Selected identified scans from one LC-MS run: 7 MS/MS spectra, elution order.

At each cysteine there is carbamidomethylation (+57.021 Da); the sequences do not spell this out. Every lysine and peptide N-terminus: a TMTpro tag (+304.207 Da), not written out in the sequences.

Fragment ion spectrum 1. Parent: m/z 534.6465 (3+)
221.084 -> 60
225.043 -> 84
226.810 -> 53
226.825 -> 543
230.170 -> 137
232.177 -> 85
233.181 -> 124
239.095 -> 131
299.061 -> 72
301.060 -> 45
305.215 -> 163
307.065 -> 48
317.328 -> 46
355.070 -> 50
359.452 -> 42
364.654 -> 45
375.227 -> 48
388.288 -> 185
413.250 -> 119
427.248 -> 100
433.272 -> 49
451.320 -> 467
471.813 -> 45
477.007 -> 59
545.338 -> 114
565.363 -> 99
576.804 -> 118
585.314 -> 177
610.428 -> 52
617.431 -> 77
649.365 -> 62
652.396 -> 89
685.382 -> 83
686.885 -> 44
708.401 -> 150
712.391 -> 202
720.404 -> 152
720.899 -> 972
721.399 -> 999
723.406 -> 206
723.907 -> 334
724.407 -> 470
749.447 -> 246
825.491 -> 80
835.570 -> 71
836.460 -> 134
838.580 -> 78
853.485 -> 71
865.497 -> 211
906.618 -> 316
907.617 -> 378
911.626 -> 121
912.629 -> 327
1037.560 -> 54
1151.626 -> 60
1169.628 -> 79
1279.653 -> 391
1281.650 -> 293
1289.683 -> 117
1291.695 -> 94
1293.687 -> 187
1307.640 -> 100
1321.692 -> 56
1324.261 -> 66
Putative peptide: RTYQPSNK (0.99)
Chemical formula: C58[13C]14H118N16[15N]4O20; Explained intensity: 16%; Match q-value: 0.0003; Species: Bdellovibrio bacteriovorus
Peak annotations: [(451.32, "y1+"), (749.45, "y4+"), (305.22, "whole tag"), (708.40, "b3-NH3+"), (836.46, "b4-NH3+"), (545.34, "b2-NH3+"), (427.25, "b4++"), (565.36, "y2+"), (652.40, "y3+"), (825.49, "a4+"), (853.49, "b4+"), (375.23, "y4++")]

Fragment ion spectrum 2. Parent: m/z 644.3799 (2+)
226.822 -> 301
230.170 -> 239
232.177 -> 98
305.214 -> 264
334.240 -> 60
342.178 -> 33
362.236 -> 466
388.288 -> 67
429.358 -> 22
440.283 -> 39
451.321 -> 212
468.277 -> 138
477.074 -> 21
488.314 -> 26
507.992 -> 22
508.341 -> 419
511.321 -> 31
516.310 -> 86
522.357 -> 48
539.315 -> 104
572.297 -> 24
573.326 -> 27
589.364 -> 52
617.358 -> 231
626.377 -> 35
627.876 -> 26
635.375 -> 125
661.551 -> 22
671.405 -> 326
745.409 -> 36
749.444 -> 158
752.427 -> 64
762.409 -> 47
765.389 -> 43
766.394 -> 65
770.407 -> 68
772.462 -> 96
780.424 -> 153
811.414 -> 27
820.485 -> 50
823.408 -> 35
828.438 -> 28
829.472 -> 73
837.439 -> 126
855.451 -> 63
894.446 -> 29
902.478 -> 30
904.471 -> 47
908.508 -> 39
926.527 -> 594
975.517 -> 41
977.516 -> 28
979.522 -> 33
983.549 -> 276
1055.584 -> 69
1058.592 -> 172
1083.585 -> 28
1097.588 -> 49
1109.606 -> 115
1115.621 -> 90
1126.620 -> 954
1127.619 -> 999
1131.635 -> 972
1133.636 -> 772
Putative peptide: GPGTYGK (0.99)
Chemical formula: C46[13C]14H96N10[15N]4O16; Explained intensity: 34%; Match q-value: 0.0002; Species: Bdellovibrio bacteriovorus
Peak annotations: [(926.53, "y6+"), (362.24, "b1+"), (508.34, "y2+"), (671.41, "y3+"), (305.21, "whole tag"), (617.36, "b4+"), (451.32, "y1+"), (780.42, "b5+"), (837.44, "b6+"), (635.38, "precursor-H2O++"), (516.31, "b3+"), (829.47, "y5+"), (752.43, "a5+"), (334.24, "a1+"), (589.36, "a4+"), (762.41, "b5-H2O+"), (908.51, "y6-H2O+"), (488.31, "a3+")]

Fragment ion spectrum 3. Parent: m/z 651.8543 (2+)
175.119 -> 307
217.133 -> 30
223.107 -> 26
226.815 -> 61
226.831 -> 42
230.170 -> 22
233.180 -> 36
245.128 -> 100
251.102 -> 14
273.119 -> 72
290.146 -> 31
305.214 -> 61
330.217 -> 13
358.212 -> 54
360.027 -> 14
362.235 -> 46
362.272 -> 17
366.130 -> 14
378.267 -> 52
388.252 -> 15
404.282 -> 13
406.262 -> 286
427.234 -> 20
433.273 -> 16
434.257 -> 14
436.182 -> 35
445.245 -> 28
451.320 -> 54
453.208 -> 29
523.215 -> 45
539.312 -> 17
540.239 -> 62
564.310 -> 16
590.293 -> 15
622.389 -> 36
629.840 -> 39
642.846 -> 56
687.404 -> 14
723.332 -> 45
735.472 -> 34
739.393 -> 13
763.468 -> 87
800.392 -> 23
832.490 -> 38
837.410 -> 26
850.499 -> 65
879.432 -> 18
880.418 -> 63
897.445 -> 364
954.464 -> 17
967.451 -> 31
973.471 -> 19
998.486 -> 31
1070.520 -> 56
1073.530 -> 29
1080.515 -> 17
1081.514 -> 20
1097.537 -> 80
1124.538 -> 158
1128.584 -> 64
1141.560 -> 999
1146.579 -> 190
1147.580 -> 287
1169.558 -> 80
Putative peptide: TPFISYDR (0.99)
Chemical formula: C54[13C]7H92N12[15N]2O17; Explained intensity: 42%; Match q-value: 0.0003; Species: Bdellovibrio bacteriovorus
Peak annotations: [(897.45, "y7+"), (175.12, "y1+"), (406.26, "b1+"), (763.47, "b4+"), (273.12, "y2-NH3+"), (850.50, "b5+"), (1128.58, "b7+"), (880.42, "y7-NH3+"), (540.24, "y4+"), (305.21, "whole tag"), (642.85, "precursor-H2O++"), (358.21, "int. PFI"), (378.27, "a1+"), (723.33, "int. PFISYD"), (523.22, "y4-NH3+"), (832.49, "b5-H2O+"), (622.39, "a3+"), (436.18, "y3-NH3+"), (735.47, "a4+"), (290.15, "y2+"), (453.21, "y3+"), (445.25, "int. PFIS"), (800.39, "y6+"), (879.43, "y7-H2O+"), (366.13, "int. SYD")]

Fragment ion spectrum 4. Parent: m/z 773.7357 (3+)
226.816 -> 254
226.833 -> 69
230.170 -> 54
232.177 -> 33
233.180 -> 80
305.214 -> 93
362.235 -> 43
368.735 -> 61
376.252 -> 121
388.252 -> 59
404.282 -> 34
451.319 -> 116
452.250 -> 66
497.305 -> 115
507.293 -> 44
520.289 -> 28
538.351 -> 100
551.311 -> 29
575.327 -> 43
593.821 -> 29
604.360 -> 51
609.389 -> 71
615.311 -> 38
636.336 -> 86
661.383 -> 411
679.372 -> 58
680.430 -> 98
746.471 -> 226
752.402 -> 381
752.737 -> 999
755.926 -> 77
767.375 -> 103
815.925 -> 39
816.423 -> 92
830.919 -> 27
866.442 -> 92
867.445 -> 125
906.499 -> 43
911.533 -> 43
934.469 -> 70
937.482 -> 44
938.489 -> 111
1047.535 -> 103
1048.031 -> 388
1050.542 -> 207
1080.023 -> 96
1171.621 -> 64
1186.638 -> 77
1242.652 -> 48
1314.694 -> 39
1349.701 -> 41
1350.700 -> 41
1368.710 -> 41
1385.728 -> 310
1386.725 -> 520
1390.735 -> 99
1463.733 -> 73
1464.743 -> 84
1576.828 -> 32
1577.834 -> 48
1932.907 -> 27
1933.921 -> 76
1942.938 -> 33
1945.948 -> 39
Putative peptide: M(+15.99)YQINYFTSDKER (0.90)
Chemical formula: C91[13C]14H161N21[15N]4O31S; Explained intensity: 31%; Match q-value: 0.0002; Species: Bdellovibrio bacteriovorus
Peak annotations: [(752.74, "precursor-CH4SO+++ isotope"), (752.40, "precursor-CH4SO+++"), (305.21, "whole tag"), (1464.74, "y9+ isotope"), (1186.64, "y7+"), (1463.73, "y9+"), (452.25, "b1+"), (368.74, "y3++"), (679.37, "b3-CH4SO+"), (1577.83, "y10+ isotope"), (906.50, "b5-CH4SO+"), (1350.70, "y8+ isotope"), (1349.70, "y8+"), (615.31, "b2+"), (1576.83, "y10+"), (593.82, "y7++"), (551.31, "b2-CH4SO+"), (520.29, "y6++")]
Probable co-eluting peptide: AMEMVAASK, 2+, precursor 773.43. Ions: y1+ 451.32, b2+ 507.29, y2+ 538.35, y3+ 609.39, b3+ 636.34, y4+ 680.43, b4+ 767.38, b5+ 866.44, b6+ 937.48

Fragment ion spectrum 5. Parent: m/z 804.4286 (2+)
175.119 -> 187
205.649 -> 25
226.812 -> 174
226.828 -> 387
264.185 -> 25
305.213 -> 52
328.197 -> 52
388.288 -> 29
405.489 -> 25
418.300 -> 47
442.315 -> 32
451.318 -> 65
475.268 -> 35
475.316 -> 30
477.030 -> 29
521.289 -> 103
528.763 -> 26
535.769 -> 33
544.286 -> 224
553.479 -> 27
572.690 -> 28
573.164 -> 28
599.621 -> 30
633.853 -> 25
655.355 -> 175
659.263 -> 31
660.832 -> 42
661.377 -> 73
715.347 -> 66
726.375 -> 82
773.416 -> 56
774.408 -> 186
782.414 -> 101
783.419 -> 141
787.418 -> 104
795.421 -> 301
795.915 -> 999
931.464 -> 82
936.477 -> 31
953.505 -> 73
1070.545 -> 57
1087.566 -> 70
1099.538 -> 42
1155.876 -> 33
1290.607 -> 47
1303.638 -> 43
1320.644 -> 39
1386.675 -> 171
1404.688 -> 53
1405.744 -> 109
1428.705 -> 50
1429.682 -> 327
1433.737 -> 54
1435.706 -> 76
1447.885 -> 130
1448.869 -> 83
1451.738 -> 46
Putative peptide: TDRFEYFGLR (0.98)
Chemical formula: C68[13C]7H111N17[15N]2O20; Explained intensity: 48%; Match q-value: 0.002; Species: Bdellovibrio bacteriovorus
Peak annotations: [(795.92, "precursor-NH3++"), (795.42, "precursor-H2O++"), (544.29, "y8++"), (175.12, "y1+"), (655.36, "y5+"), (1405.74, "a9+"), (521.29, "b2+"), (931.46, "y7+"), (953.51, "b5+"), (1087.57, "y8+"), (1070.55, "y8-NH3+"), (1433.74, "b9+"), (305.21, "whole tag"), (328.20, "y3-NH3+"), (1099.54, "b6-NH3+"), (660.83, "b8++"), (1320.64, "b8+"), (475.27, "y4-NH3+"), (535.77, "y8-NH3++"), (936.48, "b5-NH3+")]

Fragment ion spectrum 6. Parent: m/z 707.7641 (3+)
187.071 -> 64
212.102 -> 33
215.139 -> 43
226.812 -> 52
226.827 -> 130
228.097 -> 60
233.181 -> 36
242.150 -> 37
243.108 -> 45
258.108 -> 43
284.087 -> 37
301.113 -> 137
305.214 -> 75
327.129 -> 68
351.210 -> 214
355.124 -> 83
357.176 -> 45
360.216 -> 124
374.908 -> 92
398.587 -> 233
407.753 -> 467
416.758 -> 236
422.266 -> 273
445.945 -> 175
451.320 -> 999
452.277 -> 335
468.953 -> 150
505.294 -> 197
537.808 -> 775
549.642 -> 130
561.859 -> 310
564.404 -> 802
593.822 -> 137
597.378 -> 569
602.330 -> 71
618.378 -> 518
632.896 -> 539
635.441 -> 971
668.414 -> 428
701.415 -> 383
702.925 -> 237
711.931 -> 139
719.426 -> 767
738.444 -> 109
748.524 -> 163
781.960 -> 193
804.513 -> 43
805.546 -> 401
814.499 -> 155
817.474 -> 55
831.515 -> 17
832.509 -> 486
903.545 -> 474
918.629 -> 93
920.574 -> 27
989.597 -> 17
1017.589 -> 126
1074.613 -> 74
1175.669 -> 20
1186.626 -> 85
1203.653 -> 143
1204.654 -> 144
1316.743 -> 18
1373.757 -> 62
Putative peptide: EAITLANGELGIALK (0.99)
Chemical formula: C83[13C]14H167N19[15N]4O28; Explained intensity: 53%; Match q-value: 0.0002; Species: Bdellovibrio bacteriovorus
Peak annotations: [(451.32, "y1+"), (635.44, "y3+"), (564.40, "y2+"), (719.43, "b4+"), (618.38, "b3+"), (832.51, "b5+"), (903.55, "b6+"), (805.55, "y5+"), (701.42, "b4-H2O+"), (505.29, "b2+"), (748.52, "y4+"), (814.50, "b5-H2O+"), (1204.65, "b9+ isotope"), (1203.65, "b9+"), (301.11, "int. NGE"), (1017.59, "b7+"), (918.63, "y6+"), (1186.63, "b9-NH3+"), (305.21, "whole tag"), (1074.61, "b8+"), (187.07, "int. GE"), (1373.76, "b11+"), (243.11, "int. ANG"), (357.18, "int. GELG"), (804.51, "a5+"), (215.14, "int. IT"), (242.15, "int. GIA"), (1316.74, "b10+"), (989.60, "a7+")]

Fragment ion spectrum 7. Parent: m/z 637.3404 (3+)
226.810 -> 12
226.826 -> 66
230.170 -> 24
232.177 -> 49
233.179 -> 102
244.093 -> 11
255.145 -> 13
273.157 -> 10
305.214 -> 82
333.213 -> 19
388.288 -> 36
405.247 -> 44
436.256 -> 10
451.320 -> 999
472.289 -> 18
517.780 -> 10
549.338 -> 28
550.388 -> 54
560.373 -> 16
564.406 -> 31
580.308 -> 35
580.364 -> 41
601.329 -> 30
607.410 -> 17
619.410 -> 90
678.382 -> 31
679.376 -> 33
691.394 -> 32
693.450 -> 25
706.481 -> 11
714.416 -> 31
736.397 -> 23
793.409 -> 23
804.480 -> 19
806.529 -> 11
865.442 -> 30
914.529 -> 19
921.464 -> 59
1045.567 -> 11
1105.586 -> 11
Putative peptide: GSMVGEMSLLESLPR (0.90)
Chemical formula: C75[13C]7H141N19[15N]2O26S2; Explained intensity: 17%; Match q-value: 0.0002; Species: Bdellovibrio bacteriovorus
Peak annotations: [(305.21, "whole tag"), (405.25, "y7-H2O++"), (580.31, "b3+"), (679.38, "b4+"), (714.42, "y6+"), (865.44, "b6+"), (601.33, "y5+"), (736.40, "b5+"), (914.53, "y8+"), (472.29, "y4+"), (255.15, "y2-NH3+"), (1045.57, "y9+")]

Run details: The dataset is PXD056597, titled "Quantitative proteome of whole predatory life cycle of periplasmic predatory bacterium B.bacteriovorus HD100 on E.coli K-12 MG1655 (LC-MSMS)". The biological material was derived from Bdellovibrio bacteriovorus HD100. Sample details: strain: HD100 and K-12 MG1655; material: cell pellet; genotype: wild type; medium: Ca/HEPES buffer. The protease here was trypsin. The instrument in this experiment was Orbitrap Fusion Lumos.